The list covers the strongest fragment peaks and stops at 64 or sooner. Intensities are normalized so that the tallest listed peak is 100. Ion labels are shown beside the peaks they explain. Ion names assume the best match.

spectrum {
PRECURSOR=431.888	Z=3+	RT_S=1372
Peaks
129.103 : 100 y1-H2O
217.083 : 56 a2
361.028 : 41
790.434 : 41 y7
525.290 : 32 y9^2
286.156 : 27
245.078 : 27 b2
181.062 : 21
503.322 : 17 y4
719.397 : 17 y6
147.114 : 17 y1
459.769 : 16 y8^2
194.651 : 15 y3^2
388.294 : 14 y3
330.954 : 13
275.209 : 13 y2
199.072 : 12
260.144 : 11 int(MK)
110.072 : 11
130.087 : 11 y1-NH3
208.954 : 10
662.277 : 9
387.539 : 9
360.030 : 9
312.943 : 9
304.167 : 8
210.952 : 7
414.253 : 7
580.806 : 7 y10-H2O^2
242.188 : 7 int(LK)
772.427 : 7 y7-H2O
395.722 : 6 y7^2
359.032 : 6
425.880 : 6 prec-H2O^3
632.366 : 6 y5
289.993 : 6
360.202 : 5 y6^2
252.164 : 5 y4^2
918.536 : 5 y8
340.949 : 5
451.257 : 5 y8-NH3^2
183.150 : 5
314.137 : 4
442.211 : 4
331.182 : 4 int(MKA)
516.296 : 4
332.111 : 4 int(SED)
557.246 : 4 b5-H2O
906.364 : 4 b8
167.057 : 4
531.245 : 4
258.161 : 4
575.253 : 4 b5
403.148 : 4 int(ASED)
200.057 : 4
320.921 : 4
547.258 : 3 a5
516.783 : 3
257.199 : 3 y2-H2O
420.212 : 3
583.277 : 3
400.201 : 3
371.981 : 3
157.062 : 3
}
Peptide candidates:
1. DEMKASEDLKK, very high, 99%
Formula: C53H92N14O21S | Monoisotopic mass: 1292.6282 Da | Explained intensity: 64% | Protein: Myoglobin (MB, P02144) | Protein positions: 54-64 | Precursor neutral mass: 1292.642 Da | Residues the ladder does not order: D1-E2

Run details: Sampled organism(s): Homo sapiens. Fragmentation was done with HCD.